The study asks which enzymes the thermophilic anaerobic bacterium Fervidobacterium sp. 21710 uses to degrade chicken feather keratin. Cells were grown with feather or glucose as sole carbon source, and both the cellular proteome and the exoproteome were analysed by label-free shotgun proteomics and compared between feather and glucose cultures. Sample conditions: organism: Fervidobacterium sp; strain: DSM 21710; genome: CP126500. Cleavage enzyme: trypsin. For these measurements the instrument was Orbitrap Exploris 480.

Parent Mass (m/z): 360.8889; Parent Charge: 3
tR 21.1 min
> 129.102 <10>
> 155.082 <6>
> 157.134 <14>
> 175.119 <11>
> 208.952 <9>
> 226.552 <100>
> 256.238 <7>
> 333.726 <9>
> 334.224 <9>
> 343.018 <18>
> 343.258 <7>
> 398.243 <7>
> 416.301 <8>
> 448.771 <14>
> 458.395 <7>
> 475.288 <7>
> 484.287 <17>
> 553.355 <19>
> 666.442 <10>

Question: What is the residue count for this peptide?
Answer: Residues: 9.

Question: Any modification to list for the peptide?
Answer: Modifications to report: none.

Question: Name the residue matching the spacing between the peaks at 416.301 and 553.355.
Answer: Measured gap 137.054 versus residue mass 137.059: a match to histidine (H).

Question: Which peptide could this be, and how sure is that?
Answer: IATELHLKR
ID confidence: very high, 99%

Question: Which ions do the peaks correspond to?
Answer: 157.134: a2; 175.119: y1; 333.726: y5^2; 398.243: y6^2; 416.301: y3; 448.771: y7^2; 475.288: y8-H2O^2; 484.287: y8^2; 553.355: y4; 666.442: y5

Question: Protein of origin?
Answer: Lysine--tRNA ligase (lysS, A0A172T0Y8, Fervidobacterium pennivorans), residues 222 to 230 (shared; other genes: 1).

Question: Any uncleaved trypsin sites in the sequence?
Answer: 1, on the C-terminal side of K8.

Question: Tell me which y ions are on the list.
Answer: y1, y3, y4, y5, y6, y7 and y8.

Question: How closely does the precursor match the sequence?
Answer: Expected m/z 360.8890; deviation -0.2 ppm.